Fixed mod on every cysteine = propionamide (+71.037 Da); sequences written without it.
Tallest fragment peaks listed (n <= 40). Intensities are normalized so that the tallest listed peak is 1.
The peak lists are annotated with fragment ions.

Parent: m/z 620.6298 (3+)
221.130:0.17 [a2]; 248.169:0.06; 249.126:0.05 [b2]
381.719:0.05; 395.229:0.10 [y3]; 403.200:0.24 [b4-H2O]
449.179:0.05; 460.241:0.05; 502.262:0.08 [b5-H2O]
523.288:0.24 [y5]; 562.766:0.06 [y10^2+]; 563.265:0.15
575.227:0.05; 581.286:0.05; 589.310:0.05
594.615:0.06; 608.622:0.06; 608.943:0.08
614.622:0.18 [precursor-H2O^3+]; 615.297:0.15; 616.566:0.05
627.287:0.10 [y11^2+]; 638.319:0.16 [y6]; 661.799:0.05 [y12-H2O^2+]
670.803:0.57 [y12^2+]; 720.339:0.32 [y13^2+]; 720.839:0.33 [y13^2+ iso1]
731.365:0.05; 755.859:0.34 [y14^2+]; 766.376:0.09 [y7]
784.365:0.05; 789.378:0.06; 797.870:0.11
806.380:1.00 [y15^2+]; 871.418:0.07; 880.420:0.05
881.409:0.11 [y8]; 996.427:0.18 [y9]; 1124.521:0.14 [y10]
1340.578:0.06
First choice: TFTAVSEKDDQDGAFTK
Confidence: 99%
Lower-ranked matches: none
Error: +4.9 ppm
Matched intensity: 77%
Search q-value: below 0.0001
Taxon: Homo sapiens
Order not shown by the fragments: T1-F2, G13-A14, F15-K17

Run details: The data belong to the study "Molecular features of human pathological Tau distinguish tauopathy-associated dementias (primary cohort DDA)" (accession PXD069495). Sample species: Homo sapiens. The sample: material: cerebral cortex; clinical group: chronic traumatic encephalopathy; extract: sarkosyl-insoluble fraction. Enzyme used for proteolysis: trypsin. Mass spectrometer used: timsTOF Pro.